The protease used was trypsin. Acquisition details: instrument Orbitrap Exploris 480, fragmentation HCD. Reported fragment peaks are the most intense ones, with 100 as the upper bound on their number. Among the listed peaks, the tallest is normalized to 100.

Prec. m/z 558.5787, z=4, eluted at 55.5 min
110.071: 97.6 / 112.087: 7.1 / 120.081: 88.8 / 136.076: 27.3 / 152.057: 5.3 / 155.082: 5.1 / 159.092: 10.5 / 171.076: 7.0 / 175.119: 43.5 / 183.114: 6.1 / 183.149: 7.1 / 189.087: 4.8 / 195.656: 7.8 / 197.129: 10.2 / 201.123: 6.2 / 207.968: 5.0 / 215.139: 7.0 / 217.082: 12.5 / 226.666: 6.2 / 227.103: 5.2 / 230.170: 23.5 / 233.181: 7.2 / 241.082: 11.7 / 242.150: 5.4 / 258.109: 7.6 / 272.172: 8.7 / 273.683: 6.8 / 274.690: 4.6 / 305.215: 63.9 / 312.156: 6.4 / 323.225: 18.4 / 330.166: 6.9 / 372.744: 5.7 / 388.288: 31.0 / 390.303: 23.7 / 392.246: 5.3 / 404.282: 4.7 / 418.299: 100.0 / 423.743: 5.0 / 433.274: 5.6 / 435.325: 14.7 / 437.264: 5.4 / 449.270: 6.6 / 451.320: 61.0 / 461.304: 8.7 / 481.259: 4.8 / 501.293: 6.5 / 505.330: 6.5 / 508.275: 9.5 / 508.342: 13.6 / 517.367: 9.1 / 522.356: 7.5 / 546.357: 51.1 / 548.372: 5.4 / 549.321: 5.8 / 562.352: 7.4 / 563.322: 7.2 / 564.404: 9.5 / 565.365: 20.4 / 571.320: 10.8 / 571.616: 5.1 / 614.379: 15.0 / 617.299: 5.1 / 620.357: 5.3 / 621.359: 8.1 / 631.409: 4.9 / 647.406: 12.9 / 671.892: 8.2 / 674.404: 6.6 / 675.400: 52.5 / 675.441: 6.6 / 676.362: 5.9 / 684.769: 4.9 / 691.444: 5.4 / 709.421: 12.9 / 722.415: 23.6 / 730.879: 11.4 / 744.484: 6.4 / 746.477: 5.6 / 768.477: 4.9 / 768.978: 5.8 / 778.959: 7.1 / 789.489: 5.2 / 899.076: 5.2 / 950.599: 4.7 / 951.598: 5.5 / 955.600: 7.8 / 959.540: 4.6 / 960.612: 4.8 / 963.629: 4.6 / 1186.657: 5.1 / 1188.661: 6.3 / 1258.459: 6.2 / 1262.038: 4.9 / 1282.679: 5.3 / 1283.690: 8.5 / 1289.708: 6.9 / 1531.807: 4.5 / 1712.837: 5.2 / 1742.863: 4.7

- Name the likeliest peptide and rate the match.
    (+304.21)-LQELTDLLQEK(+304.21)HR, very strong, 99%

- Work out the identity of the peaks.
  * 418.299 = b1
* 110.071 = H immonium
* 305.215 = whole tag
* 675.400 = b3
* 546.357 = b2
* 175.119 = y1
* 390.303 = a1
* 722.415 = y9^2
* 614.379 = y7^2
* 647.406 = a3
* 671.892 = y8^2
* 778.959 = y10^2
* 112.087 = R-17 immonium
* 330.166 = int. LTD
* 501.293 = y5^2
* 312.156 = int. LTD-18
* 744.484 = y3
* 549.321 = y6-17^2
* 372.744 = y3^2
* 437.264 = y4^2

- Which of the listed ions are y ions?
  y1, y3, y4, y5, y7, y8, y9 and y10.

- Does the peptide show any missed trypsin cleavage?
  The count is 1, after K11.

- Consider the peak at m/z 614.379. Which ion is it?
  The ion observed at m/z 614.379 is y7^2. It represents the last 7 residues (LLQEKHR), charge 2+.